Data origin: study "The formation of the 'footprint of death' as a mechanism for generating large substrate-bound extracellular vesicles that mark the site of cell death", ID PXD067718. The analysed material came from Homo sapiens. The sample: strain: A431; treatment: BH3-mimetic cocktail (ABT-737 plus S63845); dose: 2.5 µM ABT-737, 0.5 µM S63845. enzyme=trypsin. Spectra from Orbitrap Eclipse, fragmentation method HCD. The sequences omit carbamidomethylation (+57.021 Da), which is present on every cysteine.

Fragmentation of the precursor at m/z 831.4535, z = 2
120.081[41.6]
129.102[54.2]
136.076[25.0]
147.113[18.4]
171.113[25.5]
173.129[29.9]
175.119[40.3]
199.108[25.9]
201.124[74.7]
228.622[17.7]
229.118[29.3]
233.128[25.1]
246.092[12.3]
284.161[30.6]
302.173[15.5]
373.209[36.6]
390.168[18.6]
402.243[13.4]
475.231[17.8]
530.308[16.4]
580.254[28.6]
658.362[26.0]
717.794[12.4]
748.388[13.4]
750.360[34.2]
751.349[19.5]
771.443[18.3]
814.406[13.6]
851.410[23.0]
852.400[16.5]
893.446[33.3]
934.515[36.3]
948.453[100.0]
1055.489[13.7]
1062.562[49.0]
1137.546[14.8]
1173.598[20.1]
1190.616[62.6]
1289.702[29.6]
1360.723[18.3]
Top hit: STLAVQQYIQQNIR (almost certain)
PTMs: none
Chemical formula: C72H120N22O23
Error: +1.7 ppm
Share of listed intensity explained: 38%
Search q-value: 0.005
From protein: MOB-like protein phocein (MOB4, Q9Y3A3)
Precursor neutral mass: 1660.892 Da
Cleavage: one end was not made by the enzyme
Peak labels:
mz,ion
136.076,Imm-Y
175.119,y1
284.161,b3-H2O
302.173,b3
373.209,b4
402.243,y3
530.308,y4
658.362,y5
771.443,y6
934.515,y7
1062.562,y8
1173.598,y9-NH3
1190.616,y9
1289.702,y10
1360.723,y11